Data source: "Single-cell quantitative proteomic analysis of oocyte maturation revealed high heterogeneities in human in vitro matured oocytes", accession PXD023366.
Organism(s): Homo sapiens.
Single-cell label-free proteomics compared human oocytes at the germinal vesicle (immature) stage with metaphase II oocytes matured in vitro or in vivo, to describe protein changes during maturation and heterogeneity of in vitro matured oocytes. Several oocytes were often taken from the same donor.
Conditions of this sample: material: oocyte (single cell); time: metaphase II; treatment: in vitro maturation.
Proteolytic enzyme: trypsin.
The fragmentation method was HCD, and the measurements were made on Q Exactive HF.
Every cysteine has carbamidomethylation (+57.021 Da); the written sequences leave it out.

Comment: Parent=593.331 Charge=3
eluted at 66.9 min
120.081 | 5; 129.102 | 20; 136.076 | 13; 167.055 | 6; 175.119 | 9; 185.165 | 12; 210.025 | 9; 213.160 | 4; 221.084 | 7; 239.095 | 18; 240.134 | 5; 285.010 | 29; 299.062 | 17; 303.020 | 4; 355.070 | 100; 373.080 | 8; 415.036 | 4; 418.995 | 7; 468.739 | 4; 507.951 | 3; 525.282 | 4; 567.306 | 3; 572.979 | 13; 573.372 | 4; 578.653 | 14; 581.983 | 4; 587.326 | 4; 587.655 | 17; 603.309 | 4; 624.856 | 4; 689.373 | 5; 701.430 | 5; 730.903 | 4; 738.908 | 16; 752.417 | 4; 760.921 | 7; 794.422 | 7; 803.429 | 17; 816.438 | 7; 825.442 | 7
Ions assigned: 175.119: y1, 240.134: b2-18, 573.372: y5, 587.326: prec-18^3, 587.655: prec-17^3, 603.309: b10^2, 701.430: y6, 760.921: y13^2, 816.438: y14-18^2, 825.442: y14^2
Likeliest peptide: KEVEVVEIIQATIIR with a calcium ion in place of two protons (+37.947 Da) (unlocalised)
Probability correct: 40%